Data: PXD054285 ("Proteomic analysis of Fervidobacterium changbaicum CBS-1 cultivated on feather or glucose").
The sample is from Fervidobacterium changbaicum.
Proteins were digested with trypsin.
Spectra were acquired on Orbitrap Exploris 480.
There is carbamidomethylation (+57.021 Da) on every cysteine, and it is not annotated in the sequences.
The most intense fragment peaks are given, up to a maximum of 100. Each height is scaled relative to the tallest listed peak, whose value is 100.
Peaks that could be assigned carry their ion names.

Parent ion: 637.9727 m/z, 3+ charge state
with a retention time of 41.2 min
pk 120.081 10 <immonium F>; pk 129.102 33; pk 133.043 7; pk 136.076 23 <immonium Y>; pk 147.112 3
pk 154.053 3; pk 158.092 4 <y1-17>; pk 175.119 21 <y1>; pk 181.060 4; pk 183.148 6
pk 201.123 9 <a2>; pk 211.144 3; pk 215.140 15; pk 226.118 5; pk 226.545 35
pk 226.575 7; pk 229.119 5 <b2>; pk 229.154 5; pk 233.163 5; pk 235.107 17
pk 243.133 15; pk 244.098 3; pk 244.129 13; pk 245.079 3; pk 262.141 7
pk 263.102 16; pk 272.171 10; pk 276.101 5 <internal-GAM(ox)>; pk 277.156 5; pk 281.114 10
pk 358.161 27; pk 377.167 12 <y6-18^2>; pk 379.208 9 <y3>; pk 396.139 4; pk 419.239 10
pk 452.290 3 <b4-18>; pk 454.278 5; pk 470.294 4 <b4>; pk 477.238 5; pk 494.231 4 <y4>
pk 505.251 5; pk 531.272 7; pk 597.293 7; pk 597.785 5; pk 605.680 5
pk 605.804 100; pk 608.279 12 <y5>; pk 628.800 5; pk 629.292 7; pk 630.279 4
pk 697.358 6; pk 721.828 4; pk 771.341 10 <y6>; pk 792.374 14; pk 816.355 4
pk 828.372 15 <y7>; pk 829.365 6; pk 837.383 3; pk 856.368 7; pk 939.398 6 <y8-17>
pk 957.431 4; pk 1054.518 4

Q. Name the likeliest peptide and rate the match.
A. VEKLPNGAM(ox)QGYNDFGR [99%]

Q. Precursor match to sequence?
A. That is an error of +0.9 ppm, since the calculated m/z is 637.9721.

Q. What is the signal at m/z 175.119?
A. m/z 175.119, ion y1, the last residue (R), charge 1+.

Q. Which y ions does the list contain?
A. y1, y3, y4, y5, y6 and y7.

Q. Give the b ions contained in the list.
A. b2 and b4.